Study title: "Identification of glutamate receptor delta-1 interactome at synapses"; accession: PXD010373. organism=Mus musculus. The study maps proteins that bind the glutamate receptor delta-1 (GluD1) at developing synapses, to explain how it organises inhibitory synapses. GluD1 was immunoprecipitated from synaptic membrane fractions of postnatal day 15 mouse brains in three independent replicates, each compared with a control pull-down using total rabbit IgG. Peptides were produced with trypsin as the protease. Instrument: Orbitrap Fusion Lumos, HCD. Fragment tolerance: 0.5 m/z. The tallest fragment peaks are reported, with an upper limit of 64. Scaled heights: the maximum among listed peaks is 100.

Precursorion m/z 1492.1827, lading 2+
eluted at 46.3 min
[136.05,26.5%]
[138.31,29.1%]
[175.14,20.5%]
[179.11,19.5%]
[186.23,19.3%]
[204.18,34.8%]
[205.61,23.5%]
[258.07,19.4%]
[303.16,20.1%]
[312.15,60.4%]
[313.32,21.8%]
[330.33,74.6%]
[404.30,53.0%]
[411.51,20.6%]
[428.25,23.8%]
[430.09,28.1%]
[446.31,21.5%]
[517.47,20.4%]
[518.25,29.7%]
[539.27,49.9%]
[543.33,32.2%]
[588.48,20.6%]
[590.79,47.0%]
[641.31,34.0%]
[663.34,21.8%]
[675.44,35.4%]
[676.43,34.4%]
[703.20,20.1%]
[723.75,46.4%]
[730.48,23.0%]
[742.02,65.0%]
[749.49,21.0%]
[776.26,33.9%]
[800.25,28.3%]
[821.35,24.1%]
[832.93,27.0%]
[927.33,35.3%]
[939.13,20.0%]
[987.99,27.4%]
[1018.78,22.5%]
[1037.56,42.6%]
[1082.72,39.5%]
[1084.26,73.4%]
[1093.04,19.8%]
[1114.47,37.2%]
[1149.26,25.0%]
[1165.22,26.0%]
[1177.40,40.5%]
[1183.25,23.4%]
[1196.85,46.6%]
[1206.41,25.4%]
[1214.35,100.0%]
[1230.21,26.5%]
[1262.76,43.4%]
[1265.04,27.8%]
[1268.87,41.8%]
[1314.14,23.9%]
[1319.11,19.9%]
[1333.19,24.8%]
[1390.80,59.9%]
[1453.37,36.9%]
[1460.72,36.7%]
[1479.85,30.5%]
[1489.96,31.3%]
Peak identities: 175.14: y1, 303.16: y2, 404.30: y3, 517.47: y4, 588.48: y5, 675.44: y6, 776.26: y7, 1018.78: y9, 1262.76: y11, 1390.80: y12, 1489.96: y13, 1214.35: y21^2+, 330.33: b3, 312.15: b3-H2O, 411.51: b4-H2O, 539.27: b5-H2O, 136.05: immonium Y
Top hit: VTEVQPSDQYSMEVQDENQTSAITQR
Confidence in the match: near certain
Modified residues: none
Calculated monoisotopic mass: 2982.3513 Da
Share of listed intensity explained: 32%
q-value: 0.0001
Protein match: Protein TANC2 (Tanc2, A2A690)
Position in protein: 102-127
Measured neutral mass: 2982.351 Da
Order not shown by the fragments: V1-E3, V4-Q5, P6-E13, D16-E17, N18-Q19